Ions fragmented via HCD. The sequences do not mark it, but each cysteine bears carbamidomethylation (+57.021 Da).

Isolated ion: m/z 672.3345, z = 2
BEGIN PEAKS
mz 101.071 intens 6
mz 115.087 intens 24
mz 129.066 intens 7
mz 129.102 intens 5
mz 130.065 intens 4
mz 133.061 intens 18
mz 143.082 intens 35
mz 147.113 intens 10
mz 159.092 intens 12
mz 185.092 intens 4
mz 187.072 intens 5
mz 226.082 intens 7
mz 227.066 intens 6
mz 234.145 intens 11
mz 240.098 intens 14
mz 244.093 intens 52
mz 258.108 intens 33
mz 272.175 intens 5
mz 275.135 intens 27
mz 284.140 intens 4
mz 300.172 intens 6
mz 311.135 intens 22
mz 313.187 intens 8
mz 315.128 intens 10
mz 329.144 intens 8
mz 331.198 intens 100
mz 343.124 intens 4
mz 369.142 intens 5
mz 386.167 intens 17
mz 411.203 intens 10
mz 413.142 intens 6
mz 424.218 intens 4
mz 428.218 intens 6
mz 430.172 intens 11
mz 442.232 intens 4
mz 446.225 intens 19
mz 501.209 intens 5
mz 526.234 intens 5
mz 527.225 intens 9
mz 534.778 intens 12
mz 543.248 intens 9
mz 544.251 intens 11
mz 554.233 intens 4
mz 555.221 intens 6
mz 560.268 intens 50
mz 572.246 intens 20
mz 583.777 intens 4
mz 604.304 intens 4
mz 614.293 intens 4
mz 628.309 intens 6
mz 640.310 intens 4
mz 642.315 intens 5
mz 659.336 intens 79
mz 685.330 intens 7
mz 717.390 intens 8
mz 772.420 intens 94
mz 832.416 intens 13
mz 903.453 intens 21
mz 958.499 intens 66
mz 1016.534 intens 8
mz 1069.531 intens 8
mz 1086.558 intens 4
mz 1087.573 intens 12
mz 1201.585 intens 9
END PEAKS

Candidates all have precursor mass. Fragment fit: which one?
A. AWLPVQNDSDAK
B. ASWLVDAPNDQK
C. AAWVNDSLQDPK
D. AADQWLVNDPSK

The answer is D. b and y ion matches: 2 for A, 1 for B, 3 for C and 15 for D.

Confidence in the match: 0.99
What each peak is: y1 147.113, y2 234.145, y3 331.198, y4 446.225, y5 560.268, y6 659.336, y7 772.420, y8 958.499, y9 1086.558, y10 1201.585, b2 143.082, b3 258.108, b4 386.167, b5 572.246, b6 685.330, y1-H2O 129.102, y3-H2O 313.187, y4-H2O 428.218, y6-NH3 642.315, y9-NH3 1069.531, y9-H2O++ 534.778, b3-H2O 240.098, b4-NH3 369.142, b5-H2O 554.233, b5-NH3 555.221, a2 115.087, a5 544.251, internal PS 185.092, internal AD 187.072, internal DQ 244.093, internal WL-CO 272.175, internal WL 300.172, internal ADQ 315.128, internal VND 329.144, internal DQW 430.172, internal LVND 442.232, internal ADQW 501.209, imm. Q 101.071, imm. W 159.092